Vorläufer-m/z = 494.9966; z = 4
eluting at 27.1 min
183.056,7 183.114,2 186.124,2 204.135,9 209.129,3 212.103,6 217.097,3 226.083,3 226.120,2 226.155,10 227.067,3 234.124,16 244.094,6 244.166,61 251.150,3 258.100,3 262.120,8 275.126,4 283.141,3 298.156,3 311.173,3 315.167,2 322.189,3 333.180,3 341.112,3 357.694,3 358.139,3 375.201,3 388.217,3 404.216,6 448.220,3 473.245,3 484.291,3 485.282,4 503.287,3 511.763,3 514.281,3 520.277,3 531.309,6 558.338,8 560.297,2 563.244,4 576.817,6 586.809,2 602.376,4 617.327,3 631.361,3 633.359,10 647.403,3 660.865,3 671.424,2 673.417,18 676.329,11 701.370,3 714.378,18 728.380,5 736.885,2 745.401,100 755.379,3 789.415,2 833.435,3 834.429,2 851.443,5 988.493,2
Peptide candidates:
#1 DQNFAGATAIHHPNVAEK(cam), favoured
#2 DQNFAGATAIHHPNVAE(cam)K, outside chance
Observed mass: 1975.957 Da
Matched peaks, taking the likeliest candidate: 204.135: y1 | 333.180: y2 | 404.216: y3 | 503.287: y4 | 617.327: y5 | 714.378: y6 | 357.694: y6++ | 851.443: y7 | 988.493: y8 | 586.809: y10++ | 701.370: y13++ | 736.885: y14++ | 244.094: b2 | 358.139: b3 | 186.124: y1-H2O | 315.167: y2-H2O | 833.435: y7-H2O | 728.380: y14-NH3++ | 226.083: b2-H2O | 227.067: b2-NH3 | 341.112: b3-NH3

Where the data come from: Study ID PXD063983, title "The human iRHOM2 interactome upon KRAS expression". The sample was sourced from Homo sapiens. Experimental condition: material: cells (anti-HA immunoprecipitate); genotype: HA-iRhom2 wild type; treatment: KRAS G12V expression; medium: DMEM high glucose with 10% FBS; extract: anti-HA pull-down, on-bead tryptic digest. enzyme=trypsin. Instrument: Q Exactive; fragmentation: HCD.